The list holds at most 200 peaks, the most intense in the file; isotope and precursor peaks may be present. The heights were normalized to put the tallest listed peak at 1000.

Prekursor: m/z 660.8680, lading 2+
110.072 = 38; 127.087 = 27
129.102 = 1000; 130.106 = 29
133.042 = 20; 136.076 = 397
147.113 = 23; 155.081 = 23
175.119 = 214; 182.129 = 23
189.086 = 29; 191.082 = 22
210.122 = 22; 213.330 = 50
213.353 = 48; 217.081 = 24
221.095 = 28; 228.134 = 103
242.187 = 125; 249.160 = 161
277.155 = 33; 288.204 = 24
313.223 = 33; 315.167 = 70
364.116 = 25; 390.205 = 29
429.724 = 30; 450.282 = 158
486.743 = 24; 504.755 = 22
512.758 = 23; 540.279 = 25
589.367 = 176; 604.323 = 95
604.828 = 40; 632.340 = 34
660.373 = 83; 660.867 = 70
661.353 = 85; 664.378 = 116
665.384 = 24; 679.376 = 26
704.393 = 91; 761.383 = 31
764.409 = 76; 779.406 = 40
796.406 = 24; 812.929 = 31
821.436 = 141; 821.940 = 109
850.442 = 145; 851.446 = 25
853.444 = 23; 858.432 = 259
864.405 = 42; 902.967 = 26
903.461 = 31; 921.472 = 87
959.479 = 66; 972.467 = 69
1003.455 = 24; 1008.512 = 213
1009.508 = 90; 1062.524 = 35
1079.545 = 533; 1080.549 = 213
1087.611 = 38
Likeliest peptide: IKASAADVDKFR 0.99
Modifications: none
Chemical formula: C58H97N17O18
Calculated monoisotopic mass: 1319.7197 Da
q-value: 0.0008
From protein: Phosphoglycerate kinase (DPMN_103136, A0A9D4H9A4)
Location: 138-149
Protein's organism: Dreissena polymorpha
Measured neutral mass: 1319.721 Da
Ion assignments: 175.119 y1, 242.187 b2, 313.223 b3, 390.205 y6^2, 450.282 y3, 504.755 y9^2, 540.279 y10^2, 604.323 y11^2, 604.828 y11^2 13C, 660.867 parent^2, 664.378 y5, 665.384 y5 13C, 779.406 y6, 850.442 y7, 851.446 y7 13C, 853.444 b9-H2O, 921.472 y8, 1008.512 y9, 1009.508 y9 13C, 1062.524 y10-NH3, 1079.545 y10, 1080.549 y10 13C
Likely also present: SEM(ox)TPEELSQR/2 at m/z 661.80, with 217.081 b2, 364.116 b3, 632.340 y5, 761.383 y6, 858.432 y7, 959.479 y8

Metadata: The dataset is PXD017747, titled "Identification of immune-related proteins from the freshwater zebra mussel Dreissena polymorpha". The analysed material came from Dreissena polymorpha. Digestion enzyme: trypsin. Which instrument? Q Exactive HF.